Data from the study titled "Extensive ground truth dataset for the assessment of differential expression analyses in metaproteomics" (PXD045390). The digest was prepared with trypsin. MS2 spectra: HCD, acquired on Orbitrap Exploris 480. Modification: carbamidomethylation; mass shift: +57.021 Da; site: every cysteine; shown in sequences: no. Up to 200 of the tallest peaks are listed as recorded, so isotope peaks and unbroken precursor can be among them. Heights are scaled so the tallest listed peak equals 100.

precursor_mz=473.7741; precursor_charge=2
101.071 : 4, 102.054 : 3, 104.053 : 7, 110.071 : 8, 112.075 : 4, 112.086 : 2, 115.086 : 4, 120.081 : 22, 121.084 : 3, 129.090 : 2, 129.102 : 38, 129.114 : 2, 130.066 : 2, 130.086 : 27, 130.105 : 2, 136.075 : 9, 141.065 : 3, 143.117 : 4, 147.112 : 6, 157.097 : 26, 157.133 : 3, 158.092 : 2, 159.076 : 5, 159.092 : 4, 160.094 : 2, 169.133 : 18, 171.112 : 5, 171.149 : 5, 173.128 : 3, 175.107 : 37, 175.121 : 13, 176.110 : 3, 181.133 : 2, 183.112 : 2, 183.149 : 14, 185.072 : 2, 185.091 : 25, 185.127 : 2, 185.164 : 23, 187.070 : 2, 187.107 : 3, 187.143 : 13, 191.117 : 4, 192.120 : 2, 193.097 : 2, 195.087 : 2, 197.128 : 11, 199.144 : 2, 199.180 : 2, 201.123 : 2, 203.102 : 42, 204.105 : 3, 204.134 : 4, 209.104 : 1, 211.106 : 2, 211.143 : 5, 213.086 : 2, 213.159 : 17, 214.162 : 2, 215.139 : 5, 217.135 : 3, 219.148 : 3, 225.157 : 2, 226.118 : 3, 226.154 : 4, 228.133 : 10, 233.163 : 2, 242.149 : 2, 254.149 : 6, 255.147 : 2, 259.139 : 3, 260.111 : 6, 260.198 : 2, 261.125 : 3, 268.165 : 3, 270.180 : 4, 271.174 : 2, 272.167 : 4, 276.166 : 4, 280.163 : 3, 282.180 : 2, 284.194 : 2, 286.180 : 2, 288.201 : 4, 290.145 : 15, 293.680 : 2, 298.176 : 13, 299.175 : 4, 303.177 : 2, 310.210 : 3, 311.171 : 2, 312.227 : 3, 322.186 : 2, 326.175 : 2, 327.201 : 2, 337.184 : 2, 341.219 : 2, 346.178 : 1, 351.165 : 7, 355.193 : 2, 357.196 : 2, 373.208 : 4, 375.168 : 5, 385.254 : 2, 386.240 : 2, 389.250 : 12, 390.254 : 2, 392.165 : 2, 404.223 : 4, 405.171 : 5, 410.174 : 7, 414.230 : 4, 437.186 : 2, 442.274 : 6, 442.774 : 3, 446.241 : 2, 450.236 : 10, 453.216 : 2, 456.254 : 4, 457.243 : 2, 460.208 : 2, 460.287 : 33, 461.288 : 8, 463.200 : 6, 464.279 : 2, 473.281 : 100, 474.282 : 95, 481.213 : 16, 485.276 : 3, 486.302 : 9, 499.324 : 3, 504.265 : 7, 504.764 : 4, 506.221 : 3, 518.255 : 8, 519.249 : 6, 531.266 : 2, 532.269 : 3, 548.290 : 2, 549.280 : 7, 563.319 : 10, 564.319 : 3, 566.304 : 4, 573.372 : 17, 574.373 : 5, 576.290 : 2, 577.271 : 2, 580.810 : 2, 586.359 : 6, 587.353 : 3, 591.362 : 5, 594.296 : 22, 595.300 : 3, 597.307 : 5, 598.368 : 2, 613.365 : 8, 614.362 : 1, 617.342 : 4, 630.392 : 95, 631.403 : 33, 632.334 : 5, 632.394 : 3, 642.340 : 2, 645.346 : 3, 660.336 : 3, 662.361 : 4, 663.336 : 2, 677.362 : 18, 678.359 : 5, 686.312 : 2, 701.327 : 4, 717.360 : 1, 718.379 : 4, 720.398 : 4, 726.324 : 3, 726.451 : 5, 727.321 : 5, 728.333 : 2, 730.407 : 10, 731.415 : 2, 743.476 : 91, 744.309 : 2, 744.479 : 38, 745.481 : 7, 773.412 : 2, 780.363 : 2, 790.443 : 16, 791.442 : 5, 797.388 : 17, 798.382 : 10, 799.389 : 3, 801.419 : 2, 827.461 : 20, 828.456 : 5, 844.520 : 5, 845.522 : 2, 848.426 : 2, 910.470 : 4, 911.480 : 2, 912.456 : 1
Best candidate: GVLNLVM[Oxidation]GK (prob. 99%)
Elemental formula: C41H75N11O12S | Bonds covered: 7 of 8 | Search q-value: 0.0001
Fragment annotation: 147.11 y1, 204.13 y2, 351.17 y3, 450.24 y4, 563.32 y5, 677.36 y6, 790.44 y7, 157.10 b2, 270.18 b3, 130.09 y1-NH3, 187.11 y2-NH3, 386.24 y4-CH4SO, 499.32 y5-CH4SO, 613.37 y6-CH4SO, 660.34 y6-NH3, 726.45 y7-CH4SO, 773.41 y7-NH3, 129.10 a2, 104.05 immonium M, 564.32 y5 13C, 678.36 y6 13C, 791.44 y7 13C
Probably co-isolated: TTLGLALTR, charge 2, m/z 473.29; its peaks: 203.10 b2, 276.17 y2, 373.21 b4, 389.25 y3, 460.29 y4, 573.37 y5, 630.39 y6, 743.48 y7, 844.52 y8